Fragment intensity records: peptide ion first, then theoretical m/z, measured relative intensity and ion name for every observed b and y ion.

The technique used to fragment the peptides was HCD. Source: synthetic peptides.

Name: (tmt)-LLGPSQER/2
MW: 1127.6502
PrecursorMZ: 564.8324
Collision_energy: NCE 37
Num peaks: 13
175.119 100 y1
304.162 6 y2
343.254 80 b1
432.220 3 y3
456.338 44 b2
513.360 67 b3
610.413 2 b4
616.305 18 y5
673.326 52 y6
697.445 27 b5
786.410 76 y7
825.503 21 b6
954.546 29 b7

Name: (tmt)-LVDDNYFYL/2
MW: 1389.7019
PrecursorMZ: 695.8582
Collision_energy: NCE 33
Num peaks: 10
132.102 3 y1
295.165 55 y2
343.254 7 b1
442.323 11 b2
557.350 13 b3
672.377 22 b4
786.419 98 b5
949.483 100 b6
1096.551 48 b7
1259.615 2 b8

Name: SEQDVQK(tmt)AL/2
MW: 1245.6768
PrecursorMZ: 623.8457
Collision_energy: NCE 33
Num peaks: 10
217.082 30 b2
345.140 20 b3
460.167 34 b4
522.780 11 b7 2+
559.236 11 b5
560.397 57 y3
688.456 100 y4
787.524 30 y5
902.551 39 y6
1030.609 11 y7

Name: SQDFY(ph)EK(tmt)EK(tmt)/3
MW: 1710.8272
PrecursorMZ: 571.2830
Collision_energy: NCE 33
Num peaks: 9
216.098 24 b2
331.125 14 b3
376.276 14 y1
431.792 15 y3 2+
496.313 22 y4 2+
505.318 10 y2
617.828 35 y5 2+
691.362 40 y6 2+
748.876 100 y7 2+

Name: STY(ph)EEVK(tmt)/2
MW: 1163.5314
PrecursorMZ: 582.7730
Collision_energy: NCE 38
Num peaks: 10
189.087 15 b2
376.276 100 y1
432.117 12 b3
475.344 70 y2
539.257 1 y6 2+
561.159 10 b4
604.387 60 y3
690.202 3 b5
733.429 46 y4
976.459 25 y5